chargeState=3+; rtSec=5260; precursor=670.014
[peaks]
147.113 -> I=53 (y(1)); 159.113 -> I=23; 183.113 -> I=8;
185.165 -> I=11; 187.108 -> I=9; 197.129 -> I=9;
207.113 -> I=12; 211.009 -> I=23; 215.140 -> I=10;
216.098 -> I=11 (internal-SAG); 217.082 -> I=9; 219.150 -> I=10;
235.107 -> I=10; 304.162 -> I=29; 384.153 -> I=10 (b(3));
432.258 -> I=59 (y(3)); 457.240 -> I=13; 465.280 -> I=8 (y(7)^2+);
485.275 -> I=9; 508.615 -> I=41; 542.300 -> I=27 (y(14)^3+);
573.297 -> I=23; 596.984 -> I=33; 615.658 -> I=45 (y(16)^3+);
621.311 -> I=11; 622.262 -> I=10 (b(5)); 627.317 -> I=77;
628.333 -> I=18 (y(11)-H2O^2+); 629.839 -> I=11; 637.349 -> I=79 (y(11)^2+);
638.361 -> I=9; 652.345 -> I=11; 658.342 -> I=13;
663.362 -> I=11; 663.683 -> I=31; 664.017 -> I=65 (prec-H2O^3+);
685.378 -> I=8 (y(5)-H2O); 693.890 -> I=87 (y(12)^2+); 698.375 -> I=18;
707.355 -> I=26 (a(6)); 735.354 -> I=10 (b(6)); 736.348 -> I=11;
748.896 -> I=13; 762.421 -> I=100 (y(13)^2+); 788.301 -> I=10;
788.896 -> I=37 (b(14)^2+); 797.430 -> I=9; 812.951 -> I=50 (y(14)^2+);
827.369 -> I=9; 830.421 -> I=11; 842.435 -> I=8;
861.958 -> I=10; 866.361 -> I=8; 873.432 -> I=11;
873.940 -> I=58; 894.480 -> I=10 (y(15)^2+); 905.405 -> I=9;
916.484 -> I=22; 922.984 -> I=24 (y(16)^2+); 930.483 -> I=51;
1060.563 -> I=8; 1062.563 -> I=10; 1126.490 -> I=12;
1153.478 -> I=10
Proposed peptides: {"YGYTHLSAGELLRDERK": "99%"}
Chemical formula: C88H138N26O28
Explained intensity: 49%
Protein: UMP-CMP kinase (Cmpk1, Q9DBP5)
Protein positions: 27-43

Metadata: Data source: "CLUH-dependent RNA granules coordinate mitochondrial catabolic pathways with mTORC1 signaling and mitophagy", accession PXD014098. Sample from Mus musculus. The study asks how the mRNA-binding protein CLUH organises mitochondrial metabolism in liver cells in response to nutrients. Label-free proteomics compared primary hepatocytes from liver-specific Cluh knockout mice and wild-type littermates, under basal glucose-rich medium and after 2 h of HBSS starvation. Recorded for this sample: material: primary hepatocytes; genotype: liver-specific Cluh knockout. Proteolysis: trypsin. The instrument was Q Exactive, and the fragmentation method was HCD.